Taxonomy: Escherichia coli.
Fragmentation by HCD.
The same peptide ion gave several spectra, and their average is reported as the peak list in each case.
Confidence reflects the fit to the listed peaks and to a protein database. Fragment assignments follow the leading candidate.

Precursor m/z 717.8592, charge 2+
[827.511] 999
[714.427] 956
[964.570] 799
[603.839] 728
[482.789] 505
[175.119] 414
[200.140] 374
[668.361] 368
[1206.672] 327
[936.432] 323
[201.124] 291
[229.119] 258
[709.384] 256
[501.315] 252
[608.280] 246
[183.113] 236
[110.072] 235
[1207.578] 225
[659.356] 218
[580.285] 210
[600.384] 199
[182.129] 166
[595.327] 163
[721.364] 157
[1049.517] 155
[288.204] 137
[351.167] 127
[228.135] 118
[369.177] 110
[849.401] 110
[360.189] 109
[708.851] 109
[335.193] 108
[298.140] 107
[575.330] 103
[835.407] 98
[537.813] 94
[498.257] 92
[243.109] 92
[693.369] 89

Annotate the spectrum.
335.193	y_3 +STK
498.257	y_4 +Y
849.401	y_7 +SYT
936.432	y_8 +S
1049.517	y_9 +L
1207.578	y_11 +SA
228.135	b_2 +QV
298.140	b_3-NH3
369.177	b_4-NH3
200.140	a_2
708.851	parent-H2O^2

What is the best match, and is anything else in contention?
QVSALSSYTYSTK (confidence 99%)

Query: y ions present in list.
y3, y4, y7, y8, y9 and y11.